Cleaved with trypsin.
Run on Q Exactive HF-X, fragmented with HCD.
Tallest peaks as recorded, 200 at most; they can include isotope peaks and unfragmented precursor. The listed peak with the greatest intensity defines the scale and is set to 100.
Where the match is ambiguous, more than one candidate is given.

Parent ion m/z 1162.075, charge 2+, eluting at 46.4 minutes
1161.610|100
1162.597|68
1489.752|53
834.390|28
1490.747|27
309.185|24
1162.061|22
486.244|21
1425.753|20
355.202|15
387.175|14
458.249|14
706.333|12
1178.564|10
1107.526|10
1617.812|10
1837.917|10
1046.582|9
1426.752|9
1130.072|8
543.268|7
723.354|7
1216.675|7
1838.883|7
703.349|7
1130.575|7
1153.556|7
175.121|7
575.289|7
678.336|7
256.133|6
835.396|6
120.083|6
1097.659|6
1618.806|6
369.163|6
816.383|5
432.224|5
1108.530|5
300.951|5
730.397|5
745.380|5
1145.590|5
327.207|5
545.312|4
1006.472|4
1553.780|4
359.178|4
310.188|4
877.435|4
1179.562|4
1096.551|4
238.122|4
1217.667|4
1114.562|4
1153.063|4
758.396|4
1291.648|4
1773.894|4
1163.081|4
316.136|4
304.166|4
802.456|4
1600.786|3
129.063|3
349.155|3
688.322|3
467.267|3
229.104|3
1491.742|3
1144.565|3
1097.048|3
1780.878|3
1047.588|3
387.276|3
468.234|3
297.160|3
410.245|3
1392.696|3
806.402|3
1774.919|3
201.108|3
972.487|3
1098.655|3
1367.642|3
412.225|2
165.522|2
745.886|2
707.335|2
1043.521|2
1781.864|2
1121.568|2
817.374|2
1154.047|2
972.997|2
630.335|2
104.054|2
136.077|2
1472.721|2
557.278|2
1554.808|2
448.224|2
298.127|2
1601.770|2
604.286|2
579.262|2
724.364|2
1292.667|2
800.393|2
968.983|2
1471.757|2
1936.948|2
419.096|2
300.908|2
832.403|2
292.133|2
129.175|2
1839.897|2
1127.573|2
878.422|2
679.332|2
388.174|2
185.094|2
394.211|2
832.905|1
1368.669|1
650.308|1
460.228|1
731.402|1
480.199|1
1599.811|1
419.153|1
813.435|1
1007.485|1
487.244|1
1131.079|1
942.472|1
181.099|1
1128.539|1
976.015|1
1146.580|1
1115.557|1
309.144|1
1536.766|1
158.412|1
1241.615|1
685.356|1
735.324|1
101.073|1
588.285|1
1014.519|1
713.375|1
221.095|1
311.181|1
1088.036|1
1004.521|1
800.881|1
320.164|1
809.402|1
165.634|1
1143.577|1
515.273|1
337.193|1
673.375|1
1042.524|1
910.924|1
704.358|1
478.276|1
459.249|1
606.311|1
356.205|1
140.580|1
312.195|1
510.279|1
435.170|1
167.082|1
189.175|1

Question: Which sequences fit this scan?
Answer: MPSAVGYQPTLATEM[Oxidation]GQLQER
Match probability: 0.99

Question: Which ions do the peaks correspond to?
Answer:
- 1489.752: y13
- 834.390: b8
- 1490.747: y13 M+1
- 486.244: b5
- 1425.753: y13-64
- 355.202: internal PSAV
- 387.175: b4
- 458.249: a5
- 706.333: b7
- 1178.564: y10
- 1107.526: y9
- 1617.812: y14
- 1426.752: y13-64 M+1
- 1130.072: precursor-64^2
- 543.268: b6
- 1130.575: precursor-64^2 M+1
- 1153.556: precursor-17^2
- 175.121: y1
- 575.289: internal PSAVGY
- 678.336: a7
- 256.133: internal PSA
- 835.396: b8 M+1
- 1618.806: y14 M+1
- 369.163: b4-18
- 816.383: b8-18
- 432.224: y3
- 1108.530: y9 M+1
- 730.397: y6
- 745.380: y13^2
- 1145.590: b11
- 545.312: y4
- 1006.472: y8
- 359.178: a4
- 877.435: y7
- 1179.562: y10 M+1
- 1096.551: y20^2
- 238.122: internal PSA-18
- 1114.562: y10-64
- 1153.063: precursor-18^2
- 1291.648: y11
- 1773.894: y16-64
- 316.136: b3
- 304.166: y2
- 1600.786: y14-17
- 349.155: internal GYQ
- 688.322: b7-18
- 229.104: b2
- 1491.742: y13 M+2
- 1097.048: y20^2 M+1
- 1780.878: y15
- 468.234: b5-18
- 1392.696: y12
- 806.402: a8
- 201.108: a2
- 412.225: internal PSAVG
- 745.886: y13^2 M+1
- 707.335: b7 M+1
- 1043.521: y9-64
- 1154.047: precursor-17^2 M+1
- 104.054: imm M
- 136.077: imm Y
- 1472.721: y13-17
- 448.224: internal VGYQ
- 298.127: b3-18
- 968.983: y17^2
- 292.133: internal YQ
- 1127.573: b11-18
- 388.174: b4 M+1
- 185.094: internal PS
- 731.402: y6 M+1
- 1599.811: y14-18
- 813.435: y7-64
- 487.244: b5 M+1
- 1131.079: precursor-64^2 M+2
- 942.472: y8-64
- 1115.557: y10-64 M+1
- 101.073: imm Q
- 713.375: y13-64^2
- 221.095: internal GY
- 1088.036: y20-17^2
- 320.164: internal VGY
- 809.402: y14^2
- 515.273: a6
- 673.375: y5
- 459.249: a5 M+1
- 356.205: internal PSAV M+1
- 312.195: internal PTL
- 167.082: internal PS-18

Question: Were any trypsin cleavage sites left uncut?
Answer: Zero missed sites.

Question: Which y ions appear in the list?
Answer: y1, y2, y3, y4, y5, y6, y7, y8, y9, y10, y11, y12, y13, y14, y15, y17 and y20.